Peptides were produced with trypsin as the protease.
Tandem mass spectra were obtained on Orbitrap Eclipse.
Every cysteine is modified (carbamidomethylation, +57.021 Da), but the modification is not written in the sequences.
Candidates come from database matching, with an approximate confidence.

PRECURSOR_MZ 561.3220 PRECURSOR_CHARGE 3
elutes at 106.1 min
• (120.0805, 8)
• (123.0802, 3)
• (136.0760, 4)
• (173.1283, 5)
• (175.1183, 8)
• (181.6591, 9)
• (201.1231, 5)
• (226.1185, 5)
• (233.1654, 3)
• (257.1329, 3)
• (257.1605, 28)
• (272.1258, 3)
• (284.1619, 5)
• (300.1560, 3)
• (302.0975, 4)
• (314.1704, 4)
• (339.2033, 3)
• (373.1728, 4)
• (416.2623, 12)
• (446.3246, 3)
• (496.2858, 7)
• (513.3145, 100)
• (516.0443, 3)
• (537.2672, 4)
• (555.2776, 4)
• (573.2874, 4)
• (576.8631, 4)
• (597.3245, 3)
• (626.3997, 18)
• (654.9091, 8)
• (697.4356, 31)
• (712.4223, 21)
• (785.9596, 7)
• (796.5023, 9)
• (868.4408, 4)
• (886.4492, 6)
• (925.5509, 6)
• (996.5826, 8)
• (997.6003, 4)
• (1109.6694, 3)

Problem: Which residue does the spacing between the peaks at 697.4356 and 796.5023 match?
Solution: The spacing of 99.0667 matches valine (V), whose residue mass is 99.0684.

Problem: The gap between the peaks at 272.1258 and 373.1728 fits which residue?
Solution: A gap of 101.0470 fits threonine (T), residue mass 101.0477.

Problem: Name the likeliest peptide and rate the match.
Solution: GDVTTVLAEVALPGAIR (99%)

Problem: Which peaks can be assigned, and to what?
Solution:
| m/z | ion |
|---|---|
| 175.12 | y1 |
| 416.26 | y4 |
| 513.31 | y5 |
| 257.16 | y5++ |
| 626.40 | y6 |
| 697.44 | y7 |
| 796.50 | y8 |
| 925.55 | y9 |
| 996.58 | y10 |
| 1109.67 | y11 |
| 272.13 | b3 |
| 373.17 | b4 |
| 573.29 | b6 |
| 886.45 | b9 |
| 496.29 | y5-NH3 |
| 555.28 | b6-H2O |
| 868.44 | b9-H2O |
| 173.13 | int VT-CO |
| 201.12 | int VT |
| 226.12 | int PGA |
| 300.16 | int AEV |
| 314.17 | int LAE |
| 339.20 | int ALPG |

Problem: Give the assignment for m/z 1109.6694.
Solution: The peak at m/z 1109.6694 comes from y11, that is, the last 11 residues (LAEVALPGAIR), charge 1+.